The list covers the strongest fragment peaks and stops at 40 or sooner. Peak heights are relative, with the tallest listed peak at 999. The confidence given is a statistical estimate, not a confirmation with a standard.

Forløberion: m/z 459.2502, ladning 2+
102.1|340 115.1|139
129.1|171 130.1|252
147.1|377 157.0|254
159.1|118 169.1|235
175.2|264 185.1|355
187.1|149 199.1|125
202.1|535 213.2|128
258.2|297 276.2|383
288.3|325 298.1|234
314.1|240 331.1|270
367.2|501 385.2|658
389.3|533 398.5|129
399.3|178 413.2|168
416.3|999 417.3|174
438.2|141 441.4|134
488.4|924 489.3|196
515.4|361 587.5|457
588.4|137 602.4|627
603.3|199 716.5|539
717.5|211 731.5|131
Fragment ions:
y4	488.4
y6	716.5
b2	202.1
y3	389.3
y5	587.5
y2	276.2
y1	147.1
b2-NH3	185.1
y2-H2O	258.2
b3	331.1
y1-NH3	130.1
b3-NH3	314.1
y6 isotope	717.5
y4 isotope	489.3
y1-H2O	129.1
b4-NH3	413.2
y5 isotope	588.4
Matches:
* SNEVVLEK - 99%
Chemical formula: C39H68N10O15
Calculated mass: 916.4866 Da
Precursor mass error: -0.8 ppm
Matched intensity: 48%
Protein: Mg2 transporter protein CorA family protein (Ccel_2001, B8I3K6)
Taxon: Ruminiclostridium cellulolyticum

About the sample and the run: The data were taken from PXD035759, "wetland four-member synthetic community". Sample details: organism: Ruminiclostridium cellulolyticum + Desulfovibrio vulgaris + Methanospirillum hungatei + Methanosaeta concilii; strain: H10 + Hildenborough + JF-1 + GP6; material: cells (quad-culture cell pellet); medium: modified VM medium with 10 g/L cellulose. The proteins were cleaved with trypsin. Spectra were acquired by HCD fragmentation; the instrument was LTQ Orbitrap Elite. Fragments were measured at unit resolution, so match them within 0.5 m/z.